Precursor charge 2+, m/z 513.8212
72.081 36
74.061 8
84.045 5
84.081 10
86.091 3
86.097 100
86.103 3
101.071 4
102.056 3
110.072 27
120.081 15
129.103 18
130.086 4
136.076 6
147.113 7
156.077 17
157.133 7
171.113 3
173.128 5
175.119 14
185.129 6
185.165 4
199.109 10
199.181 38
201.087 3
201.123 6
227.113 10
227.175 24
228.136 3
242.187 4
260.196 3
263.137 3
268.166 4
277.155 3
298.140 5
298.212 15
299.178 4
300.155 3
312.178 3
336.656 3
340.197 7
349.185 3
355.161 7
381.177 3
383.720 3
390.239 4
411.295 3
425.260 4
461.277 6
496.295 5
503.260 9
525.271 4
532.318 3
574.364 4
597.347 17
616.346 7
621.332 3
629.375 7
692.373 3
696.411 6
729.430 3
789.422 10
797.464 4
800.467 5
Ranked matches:
* LLALLYLAH: firm, 99%
Modifications: none; Theoretical neutral mass: 1025.6274 Da; Precursor mass error: +0.5 ppm; Species: Bos taurus; Measured neutral mass: 1025.628 Da; Specificity: one end was not made by the enzyme
Marked peaks: 156.08 [y1], 227.11 [y2], 340.20 [y3], 503.26 [y4], 616.35 [y5], 729.43 [y6], 800.47 [y7], 227.18 [b2], 298.21 [b3], 411.30 [b4], 199.18 [a2], 157.13 [internal LA-CO], 185.13 [internal LA], 277.16 [internal LY], 390.24 [internal LLY], 461.28 [internal ALLY], 86.10 [imm L/I], 110.07 [imm H], 136.08 [imm Y]

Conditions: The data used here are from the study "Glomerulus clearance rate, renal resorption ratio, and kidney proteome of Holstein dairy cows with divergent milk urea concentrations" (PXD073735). The sample originates from Bos taurus. Recorded for this sample: strain: German Holstein; material: kidney cortex and medulla; medium: total mixed ration, 15% crude protein. Digestion of the proteins employed trypsin. Mass spectrometer: Q Exactive HF.